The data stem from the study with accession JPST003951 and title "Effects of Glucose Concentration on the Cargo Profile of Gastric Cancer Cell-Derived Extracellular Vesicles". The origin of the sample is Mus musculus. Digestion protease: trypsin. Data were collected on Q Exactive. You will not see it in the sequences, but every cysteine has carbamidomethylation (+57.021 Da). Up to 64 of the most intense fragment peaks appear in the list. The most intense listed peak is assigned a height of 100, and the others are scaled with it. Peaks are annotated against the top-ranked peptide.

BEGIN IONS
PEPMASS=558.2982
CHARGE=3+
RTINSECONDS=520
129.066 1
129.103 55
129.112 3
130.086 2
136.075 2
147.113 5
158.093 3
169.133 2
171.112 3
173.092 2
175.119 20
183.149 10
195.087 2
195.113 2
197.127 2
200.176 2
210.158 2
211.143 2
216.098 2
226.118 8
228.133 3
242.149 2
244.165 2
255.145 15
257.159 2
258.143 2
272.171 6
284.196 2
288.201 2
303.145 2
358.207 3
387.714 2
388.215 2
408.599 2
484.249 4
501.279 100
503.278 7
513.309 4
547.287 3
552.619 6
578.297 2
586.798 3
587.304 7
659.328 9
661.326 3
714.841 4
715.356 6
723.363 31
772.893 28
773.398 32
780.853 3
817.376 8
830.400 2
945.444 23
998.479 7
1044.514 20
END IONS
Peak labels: Imm-R 129.112, Imm-Y 136.075, y_1-NH3 158.093, internal PV-CO 169.133, y_1 175.119, internal PV 197.127, a_2 200.176, b_2-H2O 210.158, b_2-NH3 211.143, internal PQ 226.118, internal VQ 228.133, y_4-NH3 484.249, y_4 501.279, precursor-NH3+++ 552.619, b_10-NH3++ 578.297, b_10++ 586.798, y_11++ 659.328, y_12-NH3++ 714.841, y_12++ 723.363, y_13++ 772.893, y_13++ 13C 773.398, y_9 998.479
Possible sequences:
#1 KVQYRPVEGDPQTR (confidence 0.90)
Elemental formula: C72H117N23O23; Taxon: Mus musculus; Order not fixed by the main ion series: Y4-R5, P6-D10, P11-T13